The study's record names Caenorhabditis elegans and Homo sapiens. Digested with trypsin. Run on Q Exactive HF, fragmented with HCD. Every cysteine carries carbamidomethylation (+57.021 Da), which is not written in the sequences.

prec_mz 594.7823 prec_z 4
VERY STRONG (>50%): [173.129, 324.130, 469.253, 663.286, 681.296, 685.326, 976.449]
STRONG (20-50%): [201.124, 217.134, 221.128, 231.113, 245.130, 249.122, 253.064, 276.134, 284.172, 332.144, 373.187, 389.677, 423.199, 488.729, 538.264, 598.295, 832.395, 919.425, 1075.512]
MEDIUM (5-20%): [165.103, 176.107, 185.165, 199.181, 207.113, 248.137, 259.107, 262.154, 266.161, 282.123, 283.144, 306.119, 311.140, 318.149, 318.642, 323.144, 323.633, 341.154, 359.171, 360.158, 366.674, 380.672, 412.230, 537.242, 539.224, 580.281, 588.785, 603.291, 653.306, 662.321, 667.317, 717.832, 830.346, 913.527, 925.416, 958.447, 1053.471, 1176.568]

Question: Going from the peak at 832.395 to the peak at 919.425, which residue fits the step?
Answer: Subtraction gives 87.030, which matches the residue mass of serine (S) (87.032).

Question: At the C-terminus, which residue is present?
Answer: K = lysine.

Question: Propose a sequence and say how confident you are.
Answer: DAHVNGSPFQFTVGSFSEGGAHK, 0.99

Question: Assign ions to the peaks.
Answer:
| m/z | ion |
|---|---|
| 173.129 | internal-TV-CO |
| 201.124 | internal-TV |
| 217.134 | internal-PF-CO |
| 221.128 | internal-FT-CO |
| 231.113 | internal-FT-H2O |
| 245.130 | internal-PF |
| 248.137 | internal-FQ-CO |
| 249.122 | internal-FT |
| 266.161 | y_2-H2O+ |
| 276.134 | internal-FQ |
| 284.172 | y_2+ |
| 306.119 | b_3-H2O+ |
| 323.144 | internal-GGAH |
| 324.130 | b_3+ |
| 332.144 | b_7-H2O++ |
| 341.154 | b_7++ |
| 373.187 | internal-PFQ |
| 380.672 | b_8-H2O++ |
| 389.677 | b_8++ |
| 412.230 | y_4+ |
| 423.199 | b_4+ |
| 469.253 | y_5+ |
| 488.729 | y_10++ |
| 537.242 | b_5+ |
| 538.264 | y_11++ |
| 580.281 | y_6-H2O+ |
| 588.785 | y_12++ |
| 598.295 | y_6+ |
| 662.321 | y_13++ |
| 663.286 | b_7-H2O+ |
| 667.317 | y_7-H2O+ |
| 681.296 | b_7+ |
| 685.326 | y_7+ |
| 717.832 | y_14-NH3++ |
| 832.395 | y_8+ |
| 919.425 | y_9+ |
| 925.416 | b_9+ |
| 958.447 | y_10-H2O+ |
| 976.449 | y_10+ |
| 1053.471 | b_10+ |
| 1075.512 | y_11+ |
| 1176.568 | y_12+ |

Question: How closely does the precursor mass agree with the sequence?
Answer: Calc. m/z 594.7805, error +3.0 ppm.

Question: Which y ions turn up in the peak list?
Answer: y2, y4, y5, y6, y7, y8, y9, y10, y11, y12 and y13.

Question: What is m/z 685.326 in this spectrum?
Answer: The peak at m/z 685.326 is y_7+: the last 7 residues (SEGGAHK), charge 1+.